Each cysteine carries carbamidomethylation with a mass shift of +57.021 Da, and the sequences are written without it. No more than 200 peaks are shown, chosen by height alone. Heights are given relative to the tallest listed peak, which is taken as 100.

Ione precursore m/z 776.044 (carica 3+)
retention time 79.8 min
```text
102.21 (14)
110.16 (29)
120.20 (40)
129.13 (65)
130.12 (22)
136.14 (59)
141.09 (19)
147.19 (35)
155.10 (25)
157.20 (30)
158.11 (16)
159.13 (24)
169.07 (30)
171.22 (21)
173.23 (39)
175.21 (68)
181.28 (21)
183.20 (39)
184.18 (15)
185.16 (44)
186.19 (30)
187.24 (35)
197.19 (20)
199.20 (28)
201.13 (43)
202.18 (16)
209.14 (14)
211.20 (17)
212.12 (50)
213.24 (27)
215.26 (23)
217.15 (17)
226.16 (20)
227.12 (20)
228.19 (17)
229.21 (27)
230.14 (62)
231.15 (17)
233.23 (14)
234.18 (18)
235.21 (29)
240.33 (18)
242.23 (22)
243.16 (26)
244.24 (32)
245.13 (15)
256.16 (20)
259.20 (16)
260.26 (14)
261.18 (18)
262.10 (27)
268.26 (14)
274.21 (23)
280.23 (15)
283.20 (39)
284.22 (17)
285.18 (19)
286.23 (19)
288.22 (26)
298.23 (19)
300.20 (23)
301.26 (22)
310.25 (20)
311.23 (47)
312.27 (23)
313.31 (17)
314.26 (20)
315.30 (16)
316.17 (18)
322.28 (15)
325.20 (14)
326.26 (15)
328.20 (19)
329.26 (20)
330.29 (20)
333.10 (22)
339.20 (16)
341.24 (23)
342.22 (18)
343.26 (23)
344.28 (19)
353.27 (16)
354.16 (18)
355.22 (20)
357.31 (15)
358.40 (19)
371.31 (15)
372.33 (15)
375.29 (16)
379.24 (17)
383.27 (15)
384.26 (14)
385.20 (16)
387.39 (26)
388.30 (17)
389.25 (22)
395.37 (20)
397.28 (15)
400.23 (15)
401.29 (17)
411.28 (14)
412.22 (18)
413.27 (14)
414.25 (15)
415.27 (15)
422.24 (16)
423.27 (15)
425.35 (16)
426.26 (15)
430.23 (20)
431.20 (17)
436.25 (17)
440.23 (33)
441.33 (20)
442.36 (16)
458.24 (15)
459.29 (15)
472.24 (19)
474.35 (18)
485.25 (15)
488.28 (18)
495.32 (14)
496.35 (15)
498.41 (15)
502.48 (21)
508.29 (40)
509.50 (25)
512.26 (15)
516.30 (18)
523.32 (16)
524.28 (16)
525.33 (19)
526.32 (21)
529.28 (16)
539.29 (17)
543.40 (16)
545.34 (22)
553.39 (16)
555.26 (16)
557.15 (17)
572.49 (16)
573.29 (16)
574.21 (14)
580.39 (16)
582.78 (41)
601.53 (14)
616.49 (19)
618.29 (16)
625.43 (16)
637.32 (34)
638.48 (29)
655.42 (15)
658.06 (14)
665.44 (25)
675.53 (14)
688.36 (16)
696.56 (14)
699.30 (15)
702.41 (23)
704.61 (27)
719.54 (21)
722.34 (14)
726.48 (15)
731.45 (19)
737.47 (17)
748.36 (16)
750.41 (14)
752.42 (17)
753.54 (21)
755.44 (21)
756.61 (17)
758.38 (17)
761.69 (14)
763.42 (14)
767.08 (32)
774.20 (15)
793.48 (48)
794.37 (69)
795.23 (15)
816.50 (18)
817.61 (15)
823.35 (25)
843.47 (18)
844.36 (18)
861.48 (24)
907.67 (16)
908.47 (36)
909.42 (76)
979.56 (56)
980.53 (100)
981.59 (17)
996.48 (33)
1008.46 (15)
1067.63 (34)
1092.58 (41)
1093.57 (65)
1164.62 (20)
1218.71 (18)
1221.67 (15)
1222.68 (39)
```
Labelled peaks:
909.42: y7
794.37: y6
175.21: y1
136.14: Y immonium
582.78: y10^2
187.24: b2
1067.63: y9
996.48: y8
767.08: b15^2
169.07: b2-18
157.20: y1-18
387.39: y3
665.44: y5
861.48: b8
274.21: y2
1164.62: y10
748.36: b7
795.23: y6 iso1
Match: EGVYNANLLTSPASDEYDLVR
Confidence in the match: 99%
Alternatives: none found
Modifications: none
Theoretical neutral mass: 2325.1125 Da
Cleavages seen: 12 of 20
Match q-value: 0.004
Neutral mass: 2325.110 Da
Order not shown by the fragments: E1-G2, V3-N7, L9-S11, Y17-D18

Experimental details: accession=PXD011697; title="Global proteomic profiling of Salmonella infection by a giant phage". Protease for the digest: trypsin. Instrument used: Orbitrap Fusion Lumos. The fragment scans are low resolution (about ±0.5 m/z).